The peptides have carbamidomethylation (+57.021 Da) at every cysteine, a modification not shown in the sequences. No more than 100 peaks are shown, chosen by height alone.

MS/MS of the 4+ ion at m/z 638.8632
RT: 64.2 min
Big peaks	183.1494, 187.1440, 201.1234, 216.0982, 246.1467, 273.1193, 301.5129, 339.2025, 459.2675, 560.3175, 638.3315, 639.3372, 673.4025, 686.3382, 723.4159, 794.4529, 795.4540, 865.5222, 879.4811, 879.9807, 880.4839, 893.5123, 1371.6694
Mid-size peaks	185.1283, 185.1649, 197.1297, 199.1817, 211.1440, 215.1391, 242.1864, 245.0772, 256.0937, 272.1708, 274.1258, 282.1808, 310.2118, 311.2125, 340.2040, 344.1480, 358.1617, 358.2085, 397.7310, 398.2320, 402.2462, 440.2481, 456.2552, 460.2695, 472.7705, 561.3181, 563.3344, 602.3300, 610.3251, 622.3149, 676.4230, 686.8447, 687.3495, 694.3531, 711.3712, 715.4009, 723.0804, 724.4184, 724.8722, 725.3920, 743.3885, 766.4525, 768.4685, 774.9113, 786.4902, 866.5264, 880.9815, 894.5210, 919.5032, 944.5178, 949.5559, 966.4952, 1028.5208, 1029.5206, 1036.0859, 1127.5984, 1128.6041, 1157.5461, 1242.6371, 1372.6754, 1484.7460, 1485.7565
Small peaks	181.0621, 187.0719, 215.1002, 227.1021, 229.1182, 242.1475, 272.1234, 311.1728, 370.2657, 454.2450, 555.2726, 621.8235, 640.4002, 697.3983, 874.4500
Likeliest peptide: VRAEPGLAVPLQTDGVYLITGGLGR (confident)
PTMs: none; Intensity explained: 36%; Precursor neutral mass: 2551.424 Da; Order not shown by the fragments: V1-E4, P5-G6, P10-L11, Q12-V16, G22-R25
Assigned peaks: 794.45 [b8], 560.32 [y6], 459.27 [y5], 673.40 [y7], 216.10 [int TGG], 893.51 [b9], 723.42 [b7], 865.52 [a9], 795.45 [b8 13C], 339.20 [int PLQ], 724.42 [b7 13C], 561.32 [y6 13C], 894.52 [b9 13C], 402.25 [y4], 460.27 [y5 13C], 949.56 [y9], 397.73 [b8^2], 610.33 [b6], 786.49 [y8], 456.26 [b4], 725.39 [y14^2], 310.21 [int VPL], 866.53 [a9 13C], 768.47 [y8-18], 715.40 [b14-18^2], 398.23 [b8^2 13C], 602.33 [y12-17^2], 340.20 [int PLQ 13C], 440.25 [int PLQT], 272.12 [int DGV], 454.25 [int RAEP]

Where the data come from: Organism(s): Streptomyces peucetius subsp. caesius. Enzyme: trypsin. Fragmentation by HCD; spectra measured on Q Exactive HF.